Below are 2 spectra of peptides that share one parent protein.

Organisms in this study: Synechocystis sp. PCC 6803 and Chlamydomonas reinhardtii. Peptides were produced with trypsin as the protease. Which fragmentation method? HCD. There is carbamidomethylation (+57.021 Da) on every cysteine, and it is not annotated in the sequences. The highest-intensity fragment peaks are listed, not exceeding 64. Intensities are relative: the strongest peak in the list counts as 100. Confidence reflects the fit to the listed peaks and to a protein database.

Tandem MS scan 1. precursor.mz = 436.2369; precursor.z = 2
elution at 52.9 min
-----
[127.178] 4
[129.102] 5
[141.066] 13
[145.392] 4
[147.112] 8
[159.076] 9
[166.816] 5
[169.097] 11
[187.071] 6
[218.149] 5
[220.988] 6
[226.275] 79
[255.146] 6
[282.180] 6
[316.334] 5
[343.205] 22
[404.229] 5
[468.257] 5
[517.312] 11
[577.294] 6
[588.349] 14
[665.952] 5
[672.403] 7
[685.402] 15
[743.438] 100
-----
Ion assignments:
y(1)-H2O: 129.10
y(1): 147.11
a(2): 159.08
b(2): 187.07
y(2): 218.15
internal PAL: 282.18
y(6)++: 343.21
y(3): 404.23
internal PALW: 468.26
y(4): 517.31
y(5): 588.35
y(6): 685.40
Leading candidate: ADPALWAK
Est. probability: 0.99

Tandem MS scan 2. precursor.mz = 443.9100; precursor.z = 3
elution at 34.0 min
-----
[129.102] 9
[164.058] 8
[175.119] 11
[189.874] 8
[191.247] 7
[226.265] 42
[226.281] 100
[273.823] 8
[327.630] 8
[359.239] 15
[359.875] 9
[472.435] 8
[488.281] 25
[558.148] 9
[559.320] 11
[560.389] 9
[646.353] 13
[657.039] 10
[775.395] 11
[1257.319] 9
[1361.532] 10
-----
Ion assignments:
y(1): 175.12
y(3): 359.24
y(4): 488.28
y(5): 559.32
y(6): 646.35
y(7): 775.40
Leading candidate: GKLNAAESAELAR
Est. probability: 0.99

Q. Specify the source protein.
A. Clathrin heavy chain (CHLRE_02g101400v5, A0A2K3E2B8, Chlamydomonas reinhardtii).